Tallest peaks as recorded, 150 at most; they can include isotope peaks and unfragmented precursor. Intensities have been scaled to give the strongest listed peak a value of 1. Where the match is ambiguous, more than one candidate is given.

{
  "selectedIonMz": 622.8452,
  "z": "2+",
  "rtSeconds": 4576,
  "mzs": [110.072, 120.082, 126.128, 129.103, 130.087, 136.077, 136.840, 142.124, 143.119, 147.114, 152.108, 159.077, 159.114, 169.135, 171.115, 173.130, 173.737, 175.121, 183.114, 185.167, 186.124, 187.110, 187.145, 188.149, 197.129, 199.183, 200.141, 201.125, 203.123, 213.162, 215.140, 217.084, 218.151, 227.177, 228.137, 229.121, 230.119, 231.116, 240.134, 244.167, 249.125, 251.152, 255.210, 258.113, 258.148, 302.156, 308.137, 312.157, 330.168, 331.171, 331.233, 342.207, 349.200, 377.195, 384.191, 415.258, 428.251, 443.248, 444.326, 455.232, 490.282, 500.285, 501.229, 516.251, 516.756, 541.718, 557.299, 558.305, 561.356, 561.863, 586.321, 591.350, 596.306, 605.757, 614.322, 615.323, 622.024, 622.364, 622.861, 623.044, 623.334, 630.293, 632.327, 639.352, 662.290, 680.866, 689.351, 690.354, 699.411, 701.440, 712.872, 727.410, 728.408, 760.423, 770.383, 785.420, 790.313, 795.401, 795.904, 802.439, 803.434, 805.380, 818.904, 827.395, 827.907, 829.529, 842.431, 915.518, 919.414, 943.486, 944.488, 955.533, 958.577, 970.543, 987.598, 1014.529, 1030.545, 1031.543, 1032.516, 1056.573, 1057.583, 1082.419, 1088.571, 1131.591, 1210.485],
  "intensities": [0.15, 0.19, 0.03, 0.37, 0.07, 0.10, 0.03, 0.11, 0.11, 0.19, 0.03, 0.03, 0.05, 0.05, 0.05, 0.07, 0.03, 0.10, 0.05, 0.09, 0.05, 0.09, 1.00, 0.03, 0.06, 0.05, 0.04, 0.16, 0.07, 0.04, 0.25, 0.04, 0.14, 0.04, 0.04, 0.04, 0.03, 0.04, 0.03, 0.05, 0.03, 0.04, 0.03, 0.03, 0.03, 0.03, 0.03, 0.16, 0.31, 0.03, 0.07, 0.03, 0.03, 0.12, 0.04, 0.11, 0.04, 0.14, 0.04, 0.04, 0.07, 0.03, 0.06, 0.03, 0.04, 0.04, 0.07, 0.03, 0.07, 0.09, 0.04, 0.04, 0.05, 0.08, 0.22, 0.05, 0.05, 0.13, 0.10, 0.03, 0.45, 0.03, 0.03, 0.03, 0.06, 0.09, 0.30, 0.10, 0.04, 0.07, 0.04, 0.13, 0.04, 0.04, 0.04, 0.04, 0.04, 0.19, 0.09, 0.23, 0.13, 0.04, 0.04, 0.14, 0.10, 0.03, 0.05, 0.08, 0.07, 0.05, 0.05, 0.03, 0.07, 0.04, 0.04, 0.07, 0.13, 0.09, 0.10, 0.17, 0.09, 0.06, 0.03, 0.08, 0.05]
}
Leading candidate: ITDIIGKEEGIG (prob. 99%)
Precursor mass error: +7.9 ppm | Intensity explained: 36% | Backbone bonds with an ion: 7 of 11 | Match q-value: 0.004 | Species: Homo sapiens | Specificity: one end was not made by the enzyme | Order not fixed by the main ion series: K7-G10, I11-G12
Annotation:
y2-18 171.12
a2 187.15
a2 iso1 188.15
b2-18 197.13
b2 215.14
y3-18 228.14
b3-18 312.16
b3 330.17
b3 iso1 331.17
DII internal 342.21
a4 415.26
IGKE internal 428.25
b4 443.25
y11-18^2 557.30
parent-17^2 614.32
y6 632.33
y7 689.35
y7 iso1 690.35
y8 802.44
y9 915.52
y10 1030.55
y10 iso1 1031.54
b10 1056.57
b10 iso1 1057.58
y11 1131.59

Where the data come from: The sample was prepared from Homo sapiens. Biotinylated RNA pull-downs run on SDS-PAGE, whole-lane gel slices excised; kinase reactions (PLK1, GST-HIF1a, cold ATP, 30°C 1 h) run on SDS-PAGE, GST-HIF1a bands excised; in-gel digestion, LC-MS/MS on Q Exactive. Conditions of this sample: material: RNA pull-down eluate; treatment: bait: biotinylated sense HILPS RNA. enzyme=trypsin. The instrument was Q Exactive, and the fragmentation method was HCD.